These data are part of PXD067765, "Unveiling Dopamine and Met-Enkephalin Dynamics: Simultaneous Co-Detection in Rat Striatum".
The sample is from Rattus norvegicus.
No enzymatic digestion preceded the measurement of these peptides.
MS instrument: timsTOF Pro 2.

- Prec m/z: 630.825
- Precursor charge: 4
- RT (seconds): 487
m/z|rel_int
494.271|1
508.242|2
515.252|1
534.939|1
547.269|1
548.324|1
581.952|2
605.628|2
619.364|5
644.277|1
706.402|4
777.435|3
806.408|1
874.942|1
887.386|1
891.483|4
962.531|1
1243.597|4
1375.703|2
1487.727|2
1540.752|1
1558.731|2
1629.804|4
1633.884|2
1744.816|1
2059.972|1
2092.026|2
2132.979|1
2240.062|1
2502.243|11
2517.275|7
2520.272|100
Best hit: ATRGEEKDKETKNAANASASKSVK
Est. probability: 99%
Monoisotopic mass: 2519.2940 Da
Share of listed intensity explained: 81%
Bond coverage: 13 of 23
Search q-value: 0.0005
Source protein: Microtubule-associated protein 1B (Map1b, P15205)
Residues: 2303-2326
Protein's organism: Rattus norvegicus
Stretches of unproven order: A1-E5, E10-N13, K21-K24
Peak annotations:
508.242,b9(2+)
515.252,b5
548.324,y5
581.952,b16(3+)
605.628,b17(3+)
619.364,y6
644.277,b6
706.402,y7
777.435,y8
806.408,b15-H2O(2+)
874.942,y17(2+)
887.386,b8
891.483,y9
962.531,y10
1487.727,b13
1540.752,b14-H2O
1558.731,b14
1629.804,b15
1633.884,y16
2059.972,b20
2520.272,precursor